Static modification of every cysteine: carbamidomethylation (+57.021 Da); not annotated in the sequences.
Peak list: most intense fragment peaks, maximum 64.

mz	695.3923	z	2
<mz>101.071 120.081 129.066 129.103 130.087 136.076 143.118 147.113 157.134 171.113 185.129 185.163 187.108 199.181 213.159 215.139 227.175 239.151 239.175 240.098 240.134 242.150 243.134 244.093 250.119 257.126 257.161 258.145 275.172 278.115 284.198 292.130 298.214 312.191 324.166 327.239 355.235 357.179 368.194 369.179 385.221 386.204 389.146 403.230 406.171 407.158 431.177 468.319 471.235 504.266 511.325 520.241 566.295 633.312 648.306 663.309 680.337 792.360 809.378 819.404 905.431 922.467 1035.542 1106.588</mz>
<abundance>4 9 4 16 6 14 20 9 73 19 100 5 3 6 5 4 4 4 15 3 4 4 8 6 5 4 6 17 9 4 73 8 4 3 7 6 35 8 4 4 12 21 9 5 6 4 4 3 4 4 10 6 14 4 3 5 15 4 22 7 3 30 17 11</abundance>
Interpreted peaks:
| m/z | ion |
|---|---|
| 147.113 | y1 |
| 275.172 | y2 |
| 403.230 | y3 |
| 566.295 | y4 |
| 680.337 | y5 |
| 809.378 | y6 |
| 922.467 | y7 |
| 1035.542 | y8 |
| 1106.588 | y9 |
| 185.129 | b2 |
| 284.198 | b3 |
| 355.235 | b4 |
| 468.319 | b5 |
| 129.103 | y1-H2O |
| 130.087 | y1-NH3 |
| 257.161 | y2-H2O |
| 258.145 | y2-NH3 |
| 385.221 | y3-H2O |
| 386.204 | y3-NH3 |
| 663.309 | y5-NH3 |
| 792.360 | y6-NH3 |
| 905.431 | y7-NH3 |
| 157.134 | a2 |
| 327.239 | a4 |
| 143.118 | int(VA-CO) |
| 171.113 | int(VA) |
| 185.163 | int(LV-CO) |
| 199.181 | int(II-CO) |
| 213.159 | int(LV) |
| 215.139 | int(IE-CO) |
| 227.175 | int(II) |
| 243.134 | int(IE) |
| 244.093 | int(EN) |
| 250.119 | int(NY-CO) |
| 257.126 | int(QQ) |
| 278.115 | int(NY) |
| 292.130 | int(YQ) |
| 298.214 | int(AII) |
| 357.179 | int(IEN) |
| 389.146 | int(ENY-H2O) |
| 406.171 | int(NYQ) |
| 407.158 | int(ENY) |
| 520.241 | int(IENY) |
| 101.071 | Imm-Q |
| 136.076 | Imm-Y |
Interpretation: ALVAIIENYQQK
Match probability: 0.99
Alternatives: -
Theoretical neutral mass: 1388.7664 Da
Precursor mass error: +2.6 ppm
Matched intensity: 87%
Bonds covered: 10 of 11
Neutral mass: 1388.770 Da
Residues whose order the peaks leave open: A1-L2

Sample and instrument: Sample details: material: cell pellet. Digestion protease: trypsin. The measurements were made on Q Exactive.